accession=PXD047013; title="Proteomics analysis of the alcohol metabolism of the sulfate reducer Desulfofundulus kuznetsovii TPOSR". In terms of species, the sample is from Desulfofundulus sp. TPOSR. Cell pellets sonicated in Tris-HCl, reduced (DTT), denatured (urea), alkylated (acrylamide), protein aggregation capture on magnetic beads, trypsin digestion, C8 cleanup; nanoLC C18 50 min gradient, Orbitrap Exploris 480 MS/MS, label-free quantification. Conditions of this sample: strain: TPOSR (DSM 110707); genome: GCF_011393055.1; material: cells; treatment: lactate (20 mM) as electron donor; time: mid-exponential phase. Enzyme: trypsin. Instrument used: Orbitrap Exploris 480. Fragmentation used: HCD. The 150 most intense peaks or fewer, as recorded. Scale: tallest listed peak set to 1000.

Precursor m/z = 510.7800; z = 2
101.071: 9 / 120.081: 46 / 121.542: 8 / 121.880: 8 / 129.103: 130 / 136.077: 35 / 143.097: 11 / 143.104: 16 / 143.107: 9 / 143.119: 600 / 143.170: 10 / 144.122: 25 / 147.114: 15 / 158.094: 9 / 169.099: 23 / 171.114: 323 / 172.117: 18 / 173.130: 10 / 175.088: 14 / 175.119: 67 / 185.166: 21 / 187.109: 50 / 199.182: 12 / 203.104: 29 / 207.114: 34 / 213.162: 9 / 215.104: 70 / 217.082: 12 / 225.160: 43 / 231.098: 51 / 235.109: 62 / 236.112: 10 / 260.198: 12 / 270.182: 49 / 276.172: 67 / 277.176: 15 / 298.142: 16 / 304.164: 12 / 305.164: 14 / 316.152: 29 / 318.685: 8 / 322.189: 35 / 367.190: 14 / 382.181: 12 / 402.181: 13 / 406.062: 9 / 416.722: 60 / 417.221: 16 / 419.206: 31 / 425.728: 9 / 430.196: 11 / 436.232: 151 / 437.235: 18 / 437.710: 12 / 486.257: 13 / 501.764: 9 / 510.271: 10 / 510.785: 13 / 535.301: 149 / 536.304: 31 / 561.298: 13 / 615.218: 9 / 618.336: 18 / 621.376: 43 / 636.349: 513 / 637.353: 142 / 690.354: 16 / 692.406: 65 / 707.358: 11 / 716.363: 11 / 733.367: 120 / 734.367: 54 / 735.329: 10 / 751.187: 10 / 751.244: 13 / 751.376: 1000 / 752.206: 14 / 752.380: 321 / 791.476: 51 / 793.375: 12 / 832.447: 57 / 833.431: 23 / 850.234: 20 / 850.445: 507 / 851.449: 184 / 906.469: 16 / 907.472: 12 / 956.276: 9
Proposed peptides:
* GLVDTVNFR - 99%
Elemental formula: C45H73N13O14
Mass error: +5.3 ppm
Cleavages seen: 7 of 8
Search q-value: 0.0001
Protein: Adenine deaminase (ade, A0A1M6IH43)
Protein positions: 583-591
Precursor neutral mass: 1019.545 Da
Order not shown by the fragments: G1-L2
Peaks accounted for: 120.08 is immonium F, 143.12 is a2, 144.12 is a2+i, 158.09 is y1-17, 171.11 is b2, 172.12 is b2+i, 175.12 is y1, 185.17 is LV-28 internal, 187.11 is VD-28 internal, 213.16 is LV internal, 215.10 is VD internal, 217.08 is DT internal, 270.18 is b3, 298.14 is VDT-18 internal, 305.16 is y2-17, 316.15 is VDT internal, 322.19 is y2, 367.19 is y6-18(2+), 416.72 is y7-18(2+), 417.22 is y7-18(2+)+i, 419.21 is y3-17, 425.73 is y7(2+), 430.20 is DTVN internal, 436.23 is y3, 437.24 is y3+i, 486.26 is b5, 535.30 is y4, 536.30 is y4+i, 618.34 is y5-18, 636.35 is y5, 637.35 is y5+i, 733.37 is y6-18, 734.37 is y6-18+i, 751.38 is y6, 752.38 is y6+i, 850.45 is y7, 851.45 is y7+i